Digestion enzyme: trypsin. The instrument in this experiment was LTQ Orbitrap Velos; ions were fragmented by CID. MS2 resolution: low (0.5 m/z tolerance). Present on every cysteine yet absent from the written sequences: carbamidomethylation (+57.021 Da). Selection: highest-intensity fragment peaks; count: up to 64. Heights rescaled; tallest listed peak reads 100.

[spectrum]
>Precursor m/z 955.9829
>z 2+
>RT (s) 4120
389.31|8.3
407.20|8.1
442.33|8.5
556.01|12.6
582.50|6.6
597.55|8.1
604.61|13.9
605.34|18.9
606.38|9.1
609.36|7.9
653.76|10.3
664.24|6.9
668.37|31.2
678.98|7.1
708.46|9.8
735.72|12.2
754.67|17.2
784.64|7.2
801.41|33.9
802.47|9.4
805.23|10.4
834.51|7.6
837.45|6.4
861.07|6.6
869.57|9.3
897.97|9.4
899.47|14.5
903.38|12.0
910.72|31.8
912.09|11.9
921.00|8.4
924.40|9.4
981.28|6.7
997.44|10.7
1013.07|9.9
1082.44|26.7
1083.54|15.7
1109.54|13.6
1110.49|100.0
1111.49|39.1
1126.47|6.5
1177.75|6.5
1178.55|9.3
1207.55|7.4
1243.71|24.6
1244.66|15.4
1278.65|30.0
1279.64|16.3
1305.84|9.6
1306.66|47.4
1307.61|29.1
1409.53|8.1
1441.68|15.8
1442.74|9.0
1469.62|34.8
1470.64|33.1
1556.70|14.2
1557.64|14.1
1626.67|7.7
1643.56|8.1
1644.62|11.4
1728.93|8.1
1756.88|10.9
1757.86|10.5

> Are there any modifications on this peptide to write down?
Yes. Modification(s): a heavy SILAC label on R5 and a heavy SILAC label on K16.

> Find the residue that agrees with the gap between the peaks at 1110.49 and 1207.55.
Subtraction gives 97.06, which matches the residue mass of proline (P) (97.05).

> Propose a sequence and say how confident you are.
ICEVR(+10)PCGQPVYSSLK(+8) [99%]

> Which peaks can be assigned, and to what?
442.33 is y4, 605.34 is y5, 606.38 is y5 13C, 668.37 is b5, 801.41 is y7, 802.47 is y7 13C, 899.47 is y15 2+, 1110.49 is b9, 1111.49 is b9 13C, 1207.55 is b10, 1243.71 is y11, 1244.66 is y11 13C, 1278.65 is a11, 1306.66 is b11, 1307.61 is b11 13C, 1441.68 is a12, 1469.62 is b12, 1470.64 is b12 13C, 1556.70 is b13, 1557.64 is b13 13C, 1626.67 is b14-NH3, 1756.88 is b15, 1757.86 is b15 13C

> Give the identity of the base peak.
That peak, m/z 1110.49, is b9: the first 9 residues (ICEVRPCGQ), charge 1+.

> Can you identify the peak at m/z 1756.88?
That's b15 at m/z 1756.88, in other words the first 15 residues (ICEVRPCGQPVYSSL), charge 1+.